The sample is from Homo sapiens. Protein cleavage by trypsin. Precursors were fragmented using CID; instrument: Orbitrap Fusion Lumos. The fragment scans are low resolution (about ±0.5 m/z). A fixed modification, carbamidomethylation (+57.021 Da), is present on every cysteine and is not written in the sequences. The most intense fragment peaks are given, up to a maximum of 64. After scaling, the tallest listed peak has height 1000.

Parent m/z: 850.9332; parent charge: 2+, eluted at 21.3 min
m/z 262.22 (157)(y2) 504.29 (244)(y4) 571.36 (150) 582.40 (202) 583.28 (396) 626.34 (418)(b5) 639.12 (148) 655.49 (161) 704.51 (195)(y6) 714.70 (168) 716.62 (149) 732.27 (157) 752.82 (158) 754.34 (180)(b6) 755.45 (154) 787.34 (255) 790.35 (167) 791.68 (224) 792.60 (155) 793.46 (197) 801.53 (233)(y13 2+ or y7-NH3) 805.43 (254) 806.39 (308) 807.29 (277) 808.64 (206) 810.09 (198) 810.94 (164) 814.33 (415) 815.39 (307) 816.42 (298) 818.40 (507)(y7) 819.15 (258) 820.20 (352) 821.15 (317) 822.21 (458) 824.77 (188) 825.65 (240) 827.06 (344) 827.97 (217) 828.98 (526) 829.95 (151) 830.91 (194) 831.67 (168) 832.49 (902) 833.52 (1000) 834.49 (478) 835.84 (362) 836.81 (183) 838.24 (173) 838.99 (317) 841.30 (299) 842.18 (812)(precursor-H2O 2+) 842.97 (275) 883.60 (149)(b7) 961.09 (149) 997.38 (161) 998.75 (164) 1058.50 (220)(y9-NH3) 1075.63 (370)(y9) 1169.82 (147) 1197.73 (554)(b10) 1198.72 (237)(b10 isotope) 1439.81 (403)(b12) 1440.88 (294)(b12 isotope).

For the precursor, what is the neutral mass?
1699.852 Da [(m/z − 1.00728) × 2].

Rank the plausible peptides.
VRQLEQENAELESR
Chance of being right: 99%

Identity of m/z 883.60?
Peak m/z 883.60 -> b7: the first 7 residues (VRQLEQE), charge 1+.